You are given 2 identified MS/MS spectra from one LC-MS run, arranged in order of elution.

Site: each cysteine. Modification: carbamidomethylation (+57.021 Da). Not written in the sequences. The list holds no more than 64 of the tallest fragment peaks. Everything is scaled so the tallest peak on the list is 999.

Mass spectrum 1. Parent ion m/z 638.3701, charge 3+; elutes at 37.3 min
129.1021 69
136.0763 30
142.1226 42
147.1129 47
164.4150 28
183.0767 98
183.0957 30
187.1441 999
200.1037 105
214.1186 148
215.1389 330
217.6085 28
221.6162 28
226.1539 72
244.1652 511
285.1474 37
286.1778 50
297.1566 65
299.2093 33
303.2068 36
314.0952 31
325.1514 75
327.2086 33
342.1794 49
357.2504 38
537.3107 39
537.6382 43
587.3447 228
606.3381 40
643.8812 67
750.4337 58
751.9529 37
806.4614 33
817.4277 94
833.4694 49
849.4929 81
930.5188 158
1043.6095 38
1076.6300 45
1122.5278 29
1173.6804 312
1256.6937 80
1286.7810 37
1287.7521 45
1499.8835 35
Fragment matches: y1+ +K 147.11, y2+ +P 244.17, y3+ +L 357.25, y7+ 849.49, y9+ +NI 1076.63, y10+ +P 1173.68, y10++ 587.34, y11+ +L 1286.78, y11++ 643.88, y14+ +GGV 1499.88, y14++ 750.43, b2+ +TI 215.14, b3+ +A 286.18, y1-H2O+ 129.10, y2-H2O+ 226.15, a2+ 187.14, internal-AQ 200.10, internal-GGV 214.12, internal-QGGV 342.18
Top hit: TIAQGGVLPNIHQNLLPK
Confidence: 99%
Close rivals: -

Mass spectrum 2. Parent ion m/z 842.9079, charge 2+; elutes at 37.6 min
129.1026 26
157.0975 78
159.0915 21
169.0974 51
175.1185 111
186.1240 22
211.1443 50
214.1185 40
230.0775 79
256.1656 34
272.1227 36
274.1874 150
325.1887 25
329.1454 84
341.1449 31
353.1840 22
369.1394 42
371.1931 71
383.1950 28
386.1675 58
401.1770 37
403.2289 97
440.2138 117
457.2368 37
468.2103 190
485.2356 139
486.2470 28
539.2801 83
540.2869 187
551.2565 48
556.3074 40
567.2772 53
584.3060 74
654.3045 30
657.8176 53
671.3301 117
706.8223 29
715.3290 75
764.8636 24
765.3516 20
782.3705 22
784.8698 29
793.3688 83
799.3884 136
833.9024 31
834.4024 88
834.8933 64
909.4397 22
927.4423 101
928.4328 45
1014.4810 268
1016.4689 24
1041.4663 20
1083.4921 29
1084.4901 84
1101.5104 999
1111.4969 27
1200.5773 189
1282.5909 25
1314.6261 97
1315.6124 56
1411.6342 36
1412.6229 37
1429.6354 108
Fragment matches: y1+ +R 175.12, y2+ +V 274.19, y3+ +E 403.23, y4+ +H 540.29, y6+ +QM 799.39, y7+ +Q 927.44, y9+ +SS 1101.51, y9++ 551.26, y10+ +V 1200.58, y11+ +N 1314.63, y11++ 657.82, y12+ +D 1429.64, y12++ 715.33, y13++ +V 764.86, y14++ +G 793.37, b2+ +VG 157.10, b3+ +V 256.17, b4+ +D 371.19, b5+ +N 485.24, b6+ +V 584.31, b7+ +S 671.33, b10+ +SQQ 1014.48, b12+ +MH 1282.59, b13+ +E 1411.63, y6-NH3+ 782.37, y7-H2O+ 909.44, y9-H2O+ 1083.49, y9-NH3+ 1084.49, y12-NH3+ 1412.62, y12-NH3++ 706.82, y14-NH3++ 784.87, b4-H2O+ 353.18, b5-NH3+ 468.21, b6-NH3+ 567.28, b7-NH3+ 654.30, a2+ 129.10, a6+ 556.31, precursor-H2O++ 833.90, precursor-NH3++ 834.40, internal-NV-CO 186.12, internal-NV 214.12, internal-DN 230.08, internal-GVD 272.12, internal-VDN 329.15, internal-GVDN 386.17
Top hit: VGVDNVSSQQMHEVR
Confidence: 99%
Close rivals: -

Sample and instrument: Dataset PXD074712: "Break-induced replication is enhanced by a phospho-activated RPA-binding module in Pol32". Species listed for the study: Escherichia coli and Saccharomyces cerevisiae. The sample: material: recombinant Trx-Pol32 RBM (aa 248-264) fusion protein expressed in E. coli; treatment: in vitro kinase reaction with TAP-tagged Cka2. Proteolysis was carried out with trypsin. Mass spectrometer: Orbitrap Exploris 480. Fragmentation method: HCD.